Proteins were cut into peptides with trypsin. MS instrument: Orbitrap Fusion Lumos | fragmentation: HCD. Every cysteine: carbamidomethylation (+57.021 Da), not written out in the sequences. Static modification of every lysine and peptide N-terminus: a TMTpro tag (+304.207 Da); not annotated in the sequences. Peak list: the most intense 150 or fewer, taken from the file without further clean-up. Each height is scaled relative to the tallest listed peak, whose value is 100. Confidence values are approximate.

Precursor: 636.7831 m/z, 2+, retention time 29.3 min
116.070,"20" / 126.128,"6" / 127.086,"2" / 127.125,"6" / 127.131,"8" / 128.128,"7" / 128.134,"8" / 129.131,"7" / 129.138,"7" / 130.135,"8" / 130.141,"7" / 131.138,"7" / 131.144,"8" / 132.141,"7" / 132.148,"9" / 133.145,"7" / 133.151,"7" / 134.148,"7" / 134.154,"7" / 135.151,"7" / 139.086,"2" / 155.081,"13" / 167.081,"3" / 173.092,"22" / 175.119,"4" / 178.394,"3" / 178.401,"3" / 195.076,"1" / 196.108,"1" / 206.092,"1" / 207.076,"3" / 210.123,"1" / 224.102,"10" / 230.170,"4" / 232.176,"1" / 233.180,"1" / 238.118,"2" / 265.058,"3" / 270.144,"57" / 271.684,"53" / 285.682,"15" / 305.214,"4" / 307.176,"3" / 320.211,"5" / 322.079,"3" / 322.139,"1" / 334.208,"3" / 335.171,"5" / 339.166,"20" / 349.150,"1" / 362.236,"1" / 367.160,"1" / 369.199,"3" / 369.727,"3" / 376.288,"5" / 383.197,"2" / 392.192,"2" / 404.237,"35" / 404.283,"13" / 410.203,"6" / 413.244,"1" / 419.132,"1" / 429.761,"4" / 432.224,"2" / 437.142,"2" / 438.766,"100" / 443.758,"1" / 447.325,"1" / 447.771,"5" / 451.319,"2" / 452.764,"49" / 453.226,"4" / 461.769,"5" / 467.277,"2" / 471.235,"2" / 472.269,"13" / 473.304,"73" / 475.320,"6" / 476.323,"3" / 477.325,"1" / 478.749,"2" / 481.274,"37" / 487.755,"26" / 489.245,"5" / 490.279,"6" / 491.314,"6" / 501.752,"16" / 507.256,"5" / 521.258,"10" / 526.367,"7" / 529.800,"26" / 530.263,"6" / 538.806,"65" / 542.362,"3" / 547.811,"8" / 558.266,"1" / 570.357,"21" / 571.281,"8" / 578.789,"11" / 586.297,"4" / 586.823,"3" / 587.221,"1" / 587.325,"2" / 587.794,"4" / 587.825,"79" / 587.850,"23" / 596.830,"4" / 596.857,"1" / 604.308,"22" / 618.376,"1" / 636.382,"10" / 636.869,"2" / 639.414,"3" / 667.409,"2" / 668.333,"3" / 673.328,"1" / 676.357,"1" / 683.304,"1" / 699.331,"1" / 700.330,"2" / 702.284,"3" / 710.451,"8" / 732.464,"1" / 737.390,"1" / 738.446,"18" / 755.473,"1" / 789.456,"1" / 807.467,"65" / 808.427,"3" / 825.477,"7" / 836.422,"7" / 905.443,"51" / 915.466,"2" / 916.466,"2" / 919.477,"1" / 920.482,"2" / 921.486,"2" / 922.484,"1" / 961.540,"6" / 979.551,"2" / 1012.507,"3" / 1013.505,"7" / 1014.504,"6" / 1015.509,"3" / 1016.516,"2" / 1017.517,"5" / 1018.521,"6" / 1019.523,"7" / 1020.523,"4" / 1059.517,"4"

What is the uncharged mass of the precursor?
A neutral mass of 1271.552 Da follows from (m/z − 1.00728) × 2.

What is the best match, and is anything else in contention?
VS(+79.97)PPAS(+79.97)PGP (99%)

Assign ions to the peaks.
116.07 (y1); 173.09 (y2); 270.14 (y3); 437.14 (y4); 702.28 (y7); 404.28 (b1); 571.28 (b2); 668.33 (b3); 836.42 (b5); 155.08 (y2-H2O); 339.17 (y4-H3PO4); 419.13 (y4-H2O); 410.20 (y5-H3PO4); 507.26 (y6-H3PO4); 587.22 (y6-H2O); 604.31 (y7-H3PO4); 473.30 (b2-H3PO4); 570.36 (b3-H3PO4); 667.41 (b4-H3PO4); 738.45 (b5-H3PO4); 905.44 (b6-H3PO4); 1059.52 (b8-H3PO4); 376.29 (a1); 808.43 (a5); 587.79 (precursor-H3PO4 2+); 322.08 (internal S(+79.97)PG); 305.21 (intact tag); 126.13 (tag reporter); 127.13 (tag reporter); 127.13 (tag reporter); 128.13 (tag reporter); 128.13 (tag reporter); 129.13 (tag reporter); 129.14 (tag reporter); 130.14 (tag reporter); 130.14 (tag reporter); 131.14 (tag reporter); 131.14 (tag reporter); 132.14 (tag reporter); 132.15 (tag reporter); 133.15 (tag reporter); 133.15 (tag reporter); 134.15 (tag reporter); 134.15 (tag reporter); 135.15 (tag reporter)

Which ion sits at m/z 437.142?
The peak at m/z 437.142 is y4: the last 4 residues (SPGP), charge 1+.